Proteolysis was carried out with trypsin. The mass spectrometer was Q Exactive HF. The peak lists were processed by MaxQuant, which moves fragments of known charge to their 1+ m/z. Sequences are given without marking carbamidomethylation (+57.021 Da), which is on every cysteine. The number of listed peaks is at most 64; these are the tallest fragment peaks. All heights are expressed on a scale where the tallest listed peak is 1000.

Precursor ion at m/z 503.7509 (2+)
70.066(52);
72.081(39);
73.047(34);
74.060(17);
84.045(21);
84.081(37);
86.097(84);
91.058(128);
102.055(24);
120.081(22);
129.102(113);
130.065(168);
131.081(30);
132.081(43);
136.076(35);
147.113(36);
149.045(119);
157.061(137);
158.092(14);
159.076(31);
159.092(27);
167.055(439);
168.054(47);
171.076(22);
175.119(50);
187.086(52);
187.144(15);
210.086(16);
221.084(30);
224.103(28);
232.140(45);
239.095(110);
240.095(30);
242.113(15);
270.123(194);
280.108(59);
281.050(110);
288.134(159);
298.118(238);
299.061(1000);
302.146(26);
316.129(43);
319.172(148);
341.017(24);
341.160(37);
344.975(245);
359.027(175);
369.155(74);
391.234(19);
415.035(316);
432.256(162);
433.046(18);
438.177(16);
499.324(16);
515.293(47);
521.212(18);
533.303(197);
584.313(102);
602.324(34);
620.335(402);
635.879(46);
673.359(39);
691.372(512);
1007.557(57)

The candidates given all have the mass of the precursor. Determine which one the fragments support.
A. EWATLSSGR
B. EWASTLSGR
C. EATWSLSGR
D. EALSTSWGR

B

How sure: 0.99
Identified fragments:
y1	175.119
y2	232.140
y3	319.172
y4	432.256
y5	533.303
y6	620.335
y7	691.372
b2	316.129
y1-NH3	158.092
y3-NH3	302.146
y5-H2O	515.293
y6-H2O	602.324
y7-H2O	673.359
b2-H2O	298.118
b3-H2O	369.155
a1	102.055
a2	288.134
Imm-T	74.060
Imm-E-H2O	84.045
Imm-L/I	86.097
Imm-W	159.092